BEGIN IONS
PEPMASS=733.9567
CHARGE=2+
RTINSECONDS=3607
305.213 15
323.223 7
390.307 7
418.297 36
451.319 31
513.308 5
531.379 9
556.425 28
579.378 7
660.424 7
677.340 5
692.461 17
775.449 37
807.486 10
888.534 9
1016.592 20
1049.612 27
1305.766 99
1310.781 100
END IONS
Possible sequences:
#1 (+304.21)-LLEDLQK(+304.21) 20%
#2 (+304.21)-ILEDLQK(+304.21) 20%
#3 (+304.21)-ILEDIQK(+304.21) 20%
#4 (+304.21)-LLEDIQK(+304.21) 20%
These differ only by I and L, which have the same mass.
Measured neutral mass: 1465.899 Da
Labelled peaks (first sequence): 305.213 cleaved tag, 390.307 a1, 418.297 b1, 451.319 y1, 531.379 b2, 579.378 y2, 660.424 b3, 692.461 y3, 775.449 b4, 807.486 y4, 888.534 b5, 1016.592 b6, 1049.612 y6

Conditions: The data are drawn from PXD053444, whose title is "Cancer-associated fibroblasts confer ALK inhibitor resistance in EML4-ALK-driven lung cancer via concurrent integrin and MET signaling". Source species: Homo sapiens. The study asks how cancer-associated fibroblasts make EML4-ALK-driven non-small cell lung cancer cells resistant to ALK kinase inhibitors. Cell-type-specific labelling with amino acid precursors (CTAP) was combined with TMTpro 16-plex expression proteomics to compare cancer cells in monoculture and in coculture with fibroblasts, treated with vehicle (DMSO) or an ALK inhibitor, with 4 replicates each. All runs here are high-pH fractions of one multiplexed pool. The sample: run type: fraction series; extract: whole proteome (no phospho-enrichment); tmt channels: vehicle (DMSO) or ALK inhibitor (AL1), monoculture or coculture with fibroblasts, 4 replicates each; fraction: 17. Protease: trypsin. The peptides were measured on Q Exactive.